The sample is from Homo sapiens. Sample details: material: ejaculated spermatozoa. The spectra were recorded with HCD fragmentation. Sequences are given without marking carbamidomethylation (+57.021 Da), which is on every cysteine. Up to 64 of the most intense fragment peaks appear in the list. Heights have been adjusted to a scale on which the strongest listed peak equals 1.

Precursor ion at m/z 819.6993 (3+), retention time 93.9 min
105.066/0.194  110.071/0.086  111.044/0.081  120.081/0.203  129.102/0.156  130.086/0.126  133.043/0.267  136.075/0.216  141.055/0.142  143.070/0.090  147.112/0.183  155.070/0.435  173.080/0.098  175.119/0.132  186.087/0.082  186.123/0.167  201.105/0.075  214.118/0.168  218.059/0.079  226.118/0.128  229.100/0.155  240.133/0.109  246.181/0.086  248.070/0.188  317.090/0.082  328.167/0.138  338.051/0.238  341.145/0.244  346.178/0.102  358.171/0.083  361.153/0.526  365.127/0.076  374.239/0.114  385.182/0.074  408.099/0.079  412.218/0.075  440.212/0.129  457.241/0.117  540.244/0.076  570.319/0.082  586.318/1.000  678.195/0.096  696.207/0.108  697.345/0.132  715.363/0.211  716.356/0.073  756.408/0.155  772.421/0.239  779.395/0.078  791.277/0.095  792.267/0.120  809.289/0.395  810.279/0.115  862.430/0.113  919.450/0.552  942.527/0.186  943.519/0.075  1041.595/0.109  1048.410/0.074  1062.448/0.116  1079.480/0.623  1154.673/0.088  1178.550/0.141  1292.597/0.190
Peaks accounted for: y(1) = 147.11 | y(2) = 246.18 | y(3) = 374.24 | y(5) = 586.32 | y(6) = 715.36 | y(7) = 862.43 | y(8) = 919.45 | y(9) = 1079.48 | y(9)++ = 540.24 | y(10) = 1178.55 | y(11) = 1292.60 | b(2) = 248.07 | b(3) = 408.10 | b(6) = 696.21 | b(7) = 809.29 | y(1)-H2O = 129.10 | y(1)-NH3 = 130.09 | y(6)-H2O = 697.35 | y(9)-NH3 = 1062.45 | b(6)-H2O = 678.20 | b(7)-H2O = 791.28 | b(7)-NH3 = 792.27 | b(10)-H2O = 1048.41 | int VN-CO = 186.12 | int VN = 214.12 | int CG = 218.06 | int PDQ = 341.15 | int GSVN = 358.17 | int CGF = 365.13 | int PDQV = 440.21 | imm F = 120.08 | imm C(cam) = 133.04
Peptide call: SCCSSNILGSVNVCGFEPDQVK (99%)
Modifications: only the fixed ones
Calculated monoisotopic mass: 2456.0770 Da
Matched intensity: 58%
Source protein: Outer dense fiber protein 1 (ODF1, Q14990)
Protein positions: 119-140
Order taken from the database: S1-C2, S4-N6, L8-V11, P18-D19